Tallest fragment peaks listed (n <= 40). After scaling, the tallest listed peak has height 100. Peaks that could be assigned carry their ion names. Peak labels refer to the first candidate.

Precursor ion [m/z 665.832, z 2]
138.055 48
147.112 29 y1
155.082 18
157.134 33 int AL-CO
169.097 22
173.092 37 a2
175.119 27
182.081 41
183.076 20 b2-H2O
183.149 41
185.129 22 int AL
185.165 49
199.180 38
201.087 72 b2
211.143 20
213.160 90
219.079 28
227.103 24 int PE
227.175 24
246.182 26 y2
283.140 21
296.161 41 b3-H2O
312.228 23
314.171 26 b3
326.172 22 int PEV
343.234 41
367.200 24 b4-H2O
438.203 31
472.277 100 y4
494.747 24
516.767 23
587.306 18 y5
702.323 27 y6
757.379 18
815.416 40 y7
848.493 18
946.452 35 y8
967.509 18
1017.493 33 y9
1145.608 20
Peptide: EALAMLDDPEVK, 99%
Mods: none | Formula: C57H95N13O21S | Monoisotopic mass: 1329.6486 Da | Share of listed intensity explained: 48% | Bonds covered: 9 of 11 | Species: Cupriavidus metallidurans | Order taken from the database: E1-A2, P9-E10

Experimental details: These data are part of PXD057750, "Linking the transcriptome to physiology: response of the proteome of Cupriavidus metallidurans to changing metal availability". Organism: Cupriavidus metallidurans CH34. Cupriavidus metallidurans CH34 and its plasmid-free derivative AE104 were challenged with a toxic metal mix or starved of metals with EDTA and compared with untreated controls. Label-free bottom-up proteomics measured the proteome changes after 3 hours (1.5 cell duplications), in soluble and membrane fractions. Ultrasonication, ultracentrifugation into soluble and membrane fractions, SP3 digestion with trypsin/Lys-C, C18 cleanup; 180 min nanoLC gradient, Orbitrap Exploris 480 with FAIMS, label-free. Experimental condition: medium: Tris-buffered mineral salt medium with sodium gluconate. Proteins were digested with trypsin. Instrument and fragmentation method: Orbitrap Exploris 480, HCD.